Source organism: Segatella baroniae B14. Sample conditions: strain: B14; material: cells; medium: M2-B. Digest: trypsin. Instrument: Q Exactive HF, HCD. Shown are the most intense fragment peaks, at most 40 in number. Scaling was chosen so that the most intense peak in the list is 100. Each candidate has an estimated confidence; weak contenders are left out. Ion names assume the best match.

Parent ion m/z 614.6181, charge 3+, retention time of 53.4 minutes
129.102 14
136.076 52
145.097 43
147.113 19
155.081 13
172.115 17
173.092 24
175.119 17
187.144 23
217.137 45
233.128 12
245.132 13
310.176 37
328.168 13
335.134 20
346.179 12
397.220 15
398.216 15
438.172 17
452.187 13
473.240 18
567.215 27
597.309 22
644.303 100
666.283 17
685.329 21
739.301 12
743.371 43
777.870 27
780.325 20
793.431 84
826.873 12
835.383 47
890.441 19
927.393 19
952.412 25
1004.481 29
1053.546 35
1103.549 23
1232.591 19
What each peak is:
  147.113 y1 +K
  310.176 y2 +Y
  473.240 y3 +Y
  644.303 y5 +GN
  743.371 y6 +V
  890.441 y7 +F
  1004.481 y8 +N
  1103.549 y9 +V
  1232.591 y10 +E
  685.329 y11^2+ +H
  777.870 y14^2+ +GGA
  835.383 y15^2+ +D
  173.092 b2 +AT
  739.301 b8
  952.412 b10 +VN
  129.102 y1-H2O
  826.873 y15-NH3^2+
  155.081 b2-H2O
  145.097 a2
  335.134 internal GNY
  136.076 immonium Y
Top candidate: ATDGGAHEVNFVGNYYK 99%
Modified residues: none | Calculated monoisotopic mass: 1840.8380 Da | Mass error: -3.0 ppm | Explained intensity: 59% | Bonds covered: 12 of 16 | Protein: Uncharacterized protein (PBR_1468, D8DTI4) | Protein's organism: Segatella baroniae | Residues the ladder does not order: A1-T2, G4-A6, G13-N14
Probable co-eluting peptide: MLTIQSDPYPVAQHNK, charge 3, m/z 614.64; its peaks: b2 245.132, b3 346.179, y3 398.216, y5 597.309, y7 793.431, y9 1053.546